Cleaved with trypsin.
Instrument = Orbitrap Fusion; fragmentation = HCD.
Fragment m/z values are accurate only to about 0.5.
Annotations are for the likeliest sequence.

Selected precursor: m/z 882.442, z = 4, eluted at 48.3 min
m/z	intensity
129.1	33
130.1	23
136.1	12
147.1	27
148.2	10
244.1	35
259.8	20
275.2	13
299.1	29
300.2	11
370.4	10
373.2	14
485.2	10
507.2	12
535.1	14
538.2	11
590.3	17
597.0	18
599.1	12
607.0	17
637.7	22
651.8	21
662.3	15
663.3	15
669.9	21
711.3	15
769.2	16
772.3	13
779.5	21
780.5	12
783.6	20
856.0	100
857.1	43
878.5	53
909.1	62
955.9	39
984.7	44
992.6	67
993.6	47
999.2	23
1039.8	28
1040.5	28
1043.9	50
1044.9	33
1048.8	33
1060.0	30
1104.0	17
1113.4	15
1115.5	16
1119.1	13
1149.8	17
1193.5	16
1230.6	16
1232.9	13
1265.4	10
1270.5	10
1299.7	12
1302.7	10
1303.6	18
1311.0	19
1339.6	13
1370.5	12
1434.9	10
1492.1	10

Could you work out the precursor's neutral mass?
3525.739 Da, where the mass equals 4 times (m/z − 1.00728).

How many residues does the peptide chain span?
Length: 32 residues.

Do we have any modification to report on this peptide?
Negative.

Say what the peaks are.
129.1 [y1-H2O] | 147.1 [y1] | 299.1 [b3] | 373.2 [y3] | 535.1 [b5] | 662.3 [b19+++] | 856.0 [y15++] | 909.1 [b17++] | 955.9 [y26+++] | 984.7 [y18++] | 1043.9 [y28+++] | 1048.8 [y19++] | 1113.4 [b21++ or y20++] | 1230.6 [y10] | 1270.5 [b24++] | 1303.6 [y23++]

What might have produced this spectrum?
{"LANVHQATSENHEQAADPAIQALESRQEDILK": 0.99}

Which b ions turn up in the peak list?
b3, b5, b17, b19 and b24.

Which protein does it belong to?
Aminoacyl tRNA synthase complex-interacting multifunctional protein 2 (aimp2.L, Q7ZYD7), residues 25 to 56 (shared; other genes: 1).